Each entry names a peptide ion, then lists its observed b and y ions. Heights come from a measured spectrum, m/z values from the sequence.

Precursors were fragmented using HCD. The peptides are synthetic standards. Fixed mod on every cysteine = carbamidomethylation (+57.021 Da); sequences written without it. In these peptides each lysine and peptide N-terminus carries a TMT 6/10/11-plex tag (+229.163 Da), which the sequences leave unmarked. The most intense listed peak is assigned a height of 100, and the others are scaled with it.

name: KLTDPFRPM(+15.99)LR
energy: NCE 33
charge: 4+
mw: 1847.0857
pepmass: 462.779
peaks:
  175.119: 3.0  # y1
  294.218: 1.0  # b1^2
  350.760: 1.0  # b2^2
  401.284: 2.0  # b3^2
  439.608: 2.0  # b7^3
  458.797: 100.0  # b4^2
  466.760: 36.0  # y7^2
  507.323: 2.0  # b5^2
  532.291: 2.0  # y4
  580.858: 1.0  # b6^2

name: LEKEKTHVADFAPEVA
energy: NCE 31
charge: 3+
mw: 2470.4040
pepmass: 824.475
peaks:
  189.123: 10.3  # y2
  318.166: 1.5  # y3
  415.219: 39.7  # y4
  472.297: 1.5  # b2
  479.802: 1.5  # b4^2
  486.256: 2.9  # y5
  658.431: 1.5  # b5^2
  708.955: 2.9  # b6^2
  777.485: 11.8  # b7^2
  827.019: 13.2  # b8^2
  862.537: 8.8  # b9^2
  920.051: 44.1  # b10^2
  958.597: 1.5  # b4
  993.585: 38.2  # b11^2
  1029.104: 100.0  # b12^2
  1142.151: 22.1  # b14^2

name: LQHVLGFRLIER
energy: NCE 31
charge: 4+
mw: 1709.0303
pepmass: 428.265
peaks:
  175.119: 12.0  # y1
  304.162: 2.0  # y2
  304.690: 30.0  # b3^2
  343.254: 13.0  # b1
  354.224: 6.0  # b4^2
  410.766: 1.0  # b5^2
  413.916: 6.0  # y10^3
  417.246: 4.0  # y3
  439.276: 1.0  # b6^2
  445.764: 24.0  # y7^2
  471.313: 52.0  # b2
  502.306: 100.0  # y8^2
  530.330: 5.0  # y4
  551.840: 48.0  # y9^2
  608.372: 24.0  # b3
  620.370: 7.0  # y10^2
  684.399: 1.0  # y11^2